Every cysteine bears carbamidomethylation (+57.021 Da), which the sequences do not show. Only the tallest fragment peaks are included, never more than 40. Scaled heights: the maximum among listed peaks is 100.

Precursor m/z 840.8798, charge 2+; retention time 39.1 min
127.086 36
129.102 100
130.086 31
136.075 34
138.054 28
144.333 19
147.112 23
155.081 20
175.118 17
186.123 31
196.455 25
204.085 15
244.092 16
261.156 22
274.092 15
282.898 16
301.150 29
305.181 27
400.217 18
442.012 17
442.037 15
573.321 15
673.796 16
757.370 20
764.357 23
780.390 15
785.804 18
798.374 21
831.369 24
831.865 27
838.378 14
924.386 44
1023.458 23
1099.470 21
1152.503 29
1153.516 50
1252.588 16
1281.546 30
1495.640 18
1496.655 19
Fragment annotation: 129.102 [y1-H2O] | 130.086 [y1-NH3] | 147.112 [y1] | 186.123 [b2] | 301.150 [b3] | 305.181 [y3] | 400.217 [b4] | 757.370 [b7] | 924.386 [y8] | 1023.458 [y9] | 1152.503 [y10] | 1281.546 [y11] | 1495.640 [y13] | 1496.655 [y13+i]
ID: GKDVEEVGCCLETGK (confident)
Mods: only the fixed ones; Calculated mass: 1679.7495 Da; Matched intensity: 44%; Bond coverage: 8 of 14; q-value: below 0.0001; Protein: GDP-mannose 4,6 dehydratase (GMDS, A0A671VY07); Location: 298-312; Species: Sparus aurata; Residues whose order the peaks leave open: G1-K2, G8-E12, T13-G14

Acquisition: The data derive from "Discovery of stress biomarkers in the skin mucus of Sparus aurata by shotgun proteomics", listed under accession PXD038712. The sample under study is from Sparus aurata. Gilthead seabream were exposed to mild and more intense levels of different stressors (overcrowding, repeated net-handling, hypoxia) in triplicate tanks, with four fish per tank sampled. Skin mucus proteomes were profiled by shotgun proteomics to find minimally invasive stress biomarkers and stress-related pathway changes. Sample details: material: skin mucus; treatment: hypoxia. The digestion used trypsin. Measurements were performed with Q Exactive as the instrument.